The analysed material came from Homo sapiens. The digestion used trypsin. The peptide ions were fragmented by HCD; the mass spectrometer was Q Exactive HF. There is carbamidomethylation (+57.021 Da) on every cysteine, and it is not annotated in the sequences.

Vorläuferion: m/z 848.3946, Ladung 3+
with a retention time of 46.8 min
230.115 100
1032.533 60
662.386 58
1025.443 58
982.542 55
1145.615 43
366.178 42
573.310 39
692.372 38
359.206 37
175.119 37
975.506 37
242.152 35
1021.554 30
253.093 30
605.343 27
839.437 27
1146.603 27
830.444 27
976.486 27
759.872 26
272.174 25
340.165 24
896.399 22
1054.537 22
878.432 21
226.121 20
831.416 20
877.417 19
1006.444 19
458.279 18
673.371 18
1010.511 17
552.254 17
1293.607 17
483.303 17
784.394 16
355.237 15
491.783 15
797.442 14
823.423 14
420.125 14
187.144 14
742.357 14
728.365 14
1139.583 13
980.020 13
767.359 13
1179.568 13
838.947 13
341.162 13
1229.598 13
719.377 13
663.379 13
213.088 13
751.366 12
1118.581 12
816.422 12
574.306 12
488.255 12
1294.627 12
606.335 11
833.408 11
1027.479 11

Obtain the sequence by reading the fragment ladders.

The 3+ precursor ion, m/z 848.3946, has neutral mass 2542.162 Da.

The y series is read from the C-terminus and starts from water plus a proton (19.018):
y1 175.119: +156.101 = R
y2 272.174: +97.055 = P
y3 359.206: +87.032 = S
y4 458.279: +99.073 = V
y5 605.343: +147.064 = F
y6 692.372: +87.029 = S
y8 975.506: +283.134 = maybe P + W; order not shown
y9 1032.533: +57.027 = G
y10 1179.568: +147.035 = M(+15.99)
y11 1293.607: +114.039 = N
From: last y ion; to: whole peptide (MH+); difference: 1249.56 = residues left unassigned

b ladder, starting at 1.007 for a proton, read from the N-terminus:
b2 253.093: +252.086 = maybe D + H; order not shown
b3 366.178: +113.085 = L/I
b4 552.254: +186.076 = W
b6 767.359: +215.105 = maybe N + T, or Q + S; order not shown
b7 896.399: +129.040 = E
b8 1025.443: +129.044 = E

Given the precursor mass, the b ion at 1025.443 and the y ion at 1293.607 break bonds that are 225.13 apart: maybe P + Q; order not shown

Partial sequence: [252.086 Da]LW[215.105 Da]EE[225.13 Da]NM(ox)G[283.134 Da]SFVSPR. L is written for L/I.

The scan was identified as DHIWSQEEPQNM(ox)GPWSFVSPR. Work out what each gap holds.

252.086: DH, 252.086 by calculation
215.105: SQ, 215.091 by calculation
225.13: PQ, 225.111 by calculation
283.134: PW, 283.132 by calculation
Whole peptide: calculated 2542.134 Da, measured 2542.162.

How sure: 0.99
Fragment matches: 175.119 = y1, 253.093 = b2, 272.174 = y2, 340.165 = PQN internal, 341.162 = GPW internal, 359.206 = y3, 366.178 = b3, 458.279 = y4, 488.255 = y8++, 552.254 = b4, 605.343 = y5, 692.372 = y6, 759.872 = y13++, 767.359 = b6, 896.399 = b7, 975.506 = y8, 1025.443 = b8, 1032.533 = y9, 1179.568 = y10, 1293.607 = y11